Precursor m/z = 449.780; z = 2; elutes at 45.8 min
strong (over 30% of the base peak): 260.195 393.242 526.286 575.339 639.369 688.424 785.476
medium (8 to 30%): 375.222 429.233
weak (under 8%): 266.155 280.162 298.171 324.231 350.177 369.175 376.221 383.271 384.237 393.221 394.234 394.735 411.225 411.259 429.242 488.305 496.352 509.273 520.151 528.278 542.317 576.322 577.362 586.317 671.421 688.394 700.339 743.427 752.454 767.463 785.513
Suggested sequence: LPLSIDIK - confident, 99%
Calculated mass: 897.5535 Da
Backbone bonds with an ion: 7 of 7
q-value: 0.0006
Protein's organism: Candidatus Lokiarchaeum
Observed mass: 897.545 Da
Fragment annotation: 260.195 = y2, 324.231 = b3, 375.222 = y3, 384.237 = y7-H2O^2, 393.242 = y7^2, 411.259 = b4, 429.233 = int. LSID, 488.305 = y4, 526.286 = int. PLSID, 575.339 = y5, 639.369 = b6, 688.424 = y6, 752.454 = b7, 767.463 = y7-H2O, 785.476 = y7

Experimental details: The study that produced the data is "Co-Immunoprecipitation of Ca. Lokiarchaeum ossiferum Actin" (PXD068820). The sample derives from Candidatus Lokiarchaeum ossiferum. Recorded for this sample: material: formaldehyde-crosslinked cell lysate; treatment: IgG beads (control); extract: immunoprecipitation, on-bead digest. Proteolysis: trypsin. The measurements were made on timsTOF HT.